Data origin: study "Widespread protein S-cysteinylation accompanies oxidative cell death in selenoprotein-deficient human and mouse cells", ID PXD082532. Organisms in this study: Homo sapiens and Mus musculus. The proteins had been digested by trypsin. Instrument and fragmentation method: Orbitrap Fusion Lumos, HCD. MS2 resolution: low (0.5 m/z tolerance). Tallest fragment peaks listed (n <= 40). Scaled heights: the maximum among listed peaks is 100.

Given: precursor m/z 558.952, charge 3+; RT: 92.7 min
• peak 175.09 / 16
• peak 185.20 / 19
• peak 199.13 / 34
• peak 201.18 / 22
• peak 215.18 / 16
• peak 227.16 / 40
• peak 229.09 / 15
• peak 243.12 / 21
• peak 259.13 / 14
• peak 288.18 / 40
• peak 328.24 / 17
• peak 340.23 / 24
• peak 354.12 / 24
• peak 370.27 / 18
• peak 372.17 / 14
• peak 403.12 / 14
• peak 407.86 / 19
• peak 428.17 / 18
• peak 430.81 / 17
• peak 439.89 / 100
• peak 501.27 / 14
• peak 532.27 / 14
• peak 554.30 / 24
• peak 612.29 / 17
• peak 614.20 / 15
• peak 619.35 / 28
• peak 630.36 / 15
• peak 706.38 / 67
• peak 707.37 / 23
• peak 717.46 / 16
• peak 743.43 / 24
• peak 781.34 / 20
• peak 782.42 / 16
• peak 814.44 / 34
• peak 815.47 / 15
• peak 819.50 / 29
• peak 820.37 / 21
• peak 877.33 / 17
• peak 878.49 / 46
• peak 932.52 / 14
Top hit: ELEEELLLSSEDLR
Certainty: 0.99
Intensity explained: 40% | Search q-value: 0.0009 | Residues the ladder does not order: E1-L2
Assignments: 175.09 y1 | 215.18 a2 | 243.12 b2 | 288.18 y2 | 354.12 b3-H2O or y6 2+ | 372.17 b3 | 403.12 y3 | 501.27 b4 | 532.27 y4 | 612.29 b5-H2O | 619.35 y5 | 630.36 b5 | 706.38 y6 | 707.37 y6 M+1 | 743.43 b6 | 819.50 y7 | 932.52 y8